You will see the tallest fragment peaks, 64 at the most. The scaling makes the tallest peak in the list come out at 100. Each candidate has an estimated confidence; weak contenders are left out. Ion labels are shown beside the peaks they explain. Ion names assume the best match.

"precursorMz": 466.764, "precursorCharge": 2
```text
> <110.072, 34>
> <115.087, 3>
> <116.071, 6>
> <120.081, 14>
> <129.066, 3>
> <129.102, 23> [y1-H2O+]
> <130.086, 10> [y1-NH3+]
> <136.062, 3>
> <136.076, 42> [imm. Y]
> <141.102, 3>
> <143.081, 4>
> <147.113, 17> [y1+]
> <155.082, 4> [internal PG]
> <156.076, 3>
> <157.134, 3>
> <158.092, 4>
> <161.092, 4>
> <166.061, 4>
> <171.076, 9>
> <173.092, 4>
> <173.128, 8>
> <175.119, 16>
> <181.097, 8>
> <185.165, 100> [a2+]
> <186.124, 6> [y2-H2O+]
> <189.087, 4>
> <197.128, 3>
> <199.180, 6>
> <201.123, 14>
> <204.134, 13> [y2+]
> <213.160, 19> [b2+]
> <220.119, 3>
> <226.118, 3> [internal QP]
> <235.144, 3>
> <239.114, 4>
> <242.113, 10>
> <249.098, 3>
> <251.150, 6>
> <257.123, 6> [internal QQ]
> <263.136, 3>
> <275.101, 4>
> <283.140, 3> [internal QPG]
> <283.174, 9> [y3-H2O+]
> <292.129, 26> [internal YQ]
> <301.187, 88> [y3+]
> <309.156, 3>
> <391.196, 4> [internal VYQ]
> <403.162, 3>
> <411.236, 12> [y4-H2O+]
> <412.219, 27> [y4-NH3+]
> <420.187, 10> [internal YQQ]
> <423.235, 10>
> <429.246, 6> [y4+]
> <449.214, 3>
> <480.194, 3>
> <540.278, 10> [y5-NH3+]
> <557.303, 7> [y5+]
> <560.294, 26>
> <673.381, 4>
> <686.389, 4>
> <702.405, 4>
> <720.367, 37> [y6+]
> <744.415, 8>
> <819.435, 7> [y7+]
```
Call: LVYQQPGK
Posterior probability: 0.99
Elemental formula: C43H69N11O12
Theoretical neutral mass: 931.5127 Da
Share of listed intensity explained: 65%
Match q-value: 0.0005
Residues whose order the peaks leave open: none

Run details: Organisms in this study: Spodoptera frugiperda and Trichoplusia ni. Recorded for this sample: strain: Sf21; material: cells; extract: tryptic peptides, high pH reversed-phase prefractionated; method: MaxQuant Andromeda peak list, HCD FTMS. Protease: trypsin. Fragments with a clear isotope pattern were recalculated as singly charged ions.